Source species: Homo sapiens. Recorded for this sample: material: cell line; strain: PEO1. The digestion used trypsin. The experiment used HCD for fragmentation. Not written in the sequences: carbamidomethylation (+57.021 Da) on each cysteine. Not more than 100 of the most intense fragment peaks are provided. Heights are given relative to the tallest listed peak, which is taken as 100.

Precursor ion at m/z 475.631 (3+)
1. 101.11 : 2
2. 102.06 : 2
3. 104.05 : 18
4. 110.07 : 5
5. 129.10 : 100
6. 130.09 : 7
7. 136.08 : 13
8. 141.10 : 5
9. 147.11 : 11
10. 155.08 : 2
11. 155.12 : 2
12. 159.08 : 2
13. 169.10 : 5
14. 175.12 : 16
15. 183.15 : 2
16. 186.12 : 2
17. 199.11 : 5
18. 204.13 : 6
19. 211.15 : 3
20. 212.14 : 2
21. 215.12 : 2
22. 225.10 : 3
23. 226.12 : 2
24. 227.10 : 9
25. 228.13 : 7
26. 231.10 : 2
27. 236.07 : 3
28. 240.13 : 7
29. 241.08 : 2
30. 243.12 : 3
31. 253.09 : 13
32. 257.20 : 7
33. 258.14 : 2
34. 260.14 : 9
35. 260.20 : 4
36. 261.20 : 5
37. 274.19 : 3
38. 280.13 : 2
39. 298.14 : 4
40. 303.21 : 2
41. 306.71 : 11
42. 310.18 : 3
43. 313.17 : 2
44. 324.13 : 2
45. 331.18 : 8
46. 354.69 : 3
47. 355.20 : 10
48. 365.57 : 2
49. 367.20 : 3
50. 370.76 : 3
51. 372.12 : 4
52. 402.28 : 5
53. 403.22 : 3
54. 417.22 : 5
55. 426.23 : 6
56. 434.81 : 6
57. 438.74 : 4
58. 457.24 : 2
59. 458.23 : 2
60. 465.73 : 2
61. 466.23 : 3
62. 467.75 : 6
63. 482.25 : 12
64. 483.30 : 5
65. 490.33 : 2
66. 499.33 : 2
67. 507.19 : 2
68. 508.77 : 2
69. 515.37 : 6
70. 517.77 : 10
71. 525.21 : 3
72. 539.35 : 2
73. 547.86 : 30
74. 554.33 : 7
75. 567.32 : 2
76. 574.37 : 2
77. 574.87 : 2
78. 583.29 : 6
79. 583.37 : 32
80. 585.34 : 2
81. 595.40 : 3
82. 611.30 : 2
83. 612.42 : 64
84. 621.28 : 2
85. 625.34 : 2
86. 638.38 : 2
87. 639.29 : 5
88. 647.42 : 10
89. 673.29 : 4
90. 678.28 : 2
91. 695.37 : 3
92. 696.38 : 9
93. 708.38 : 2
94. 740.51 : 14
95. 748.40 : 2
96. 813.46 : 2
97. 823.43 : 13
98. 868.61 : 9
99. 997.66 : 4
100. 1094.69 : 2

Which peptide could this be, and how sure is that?
MKAPEKKPLVKR - very strong, 99%

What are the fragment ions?
y5: 612.42
y10^2: 583.37
y9^2: 547.86
immonium M: 104.05
y1: 175.12
y6: 740.51
y5^2: 306.71
internal-PEK: 355.20
y11^2: 647.42
y7: 868.61
b2: 260.14
b3: 331.18
y4: 515.37
y7^2: 434.81
internal-KAPE: 426.23
y3: 402.28
y8: 997.66
internal-APE: 298.14
b2-NH3: 243.12
y6^2: 370.76
y5-NH3: 595.40
y10-NH3^2: 574.87
y10-H2O^2: 574.37
y8-H2O^2: 490.33
immonium E: 102.06
b3-H2O: 313.17
y2: 303.21
internal-APE-H2O: 280.13
immonium K: 101.11
y8^2: 499.33
y9-NH3^2: 539.35
y9^3: 365.57
b7: 813.46
Probable co-eluting peptide: KGQASLYGK (2+), giving y1 147.11, b2 186.12, y2 204.13, y3 367.20, b6 585.34, b7 748.40, y8 823.43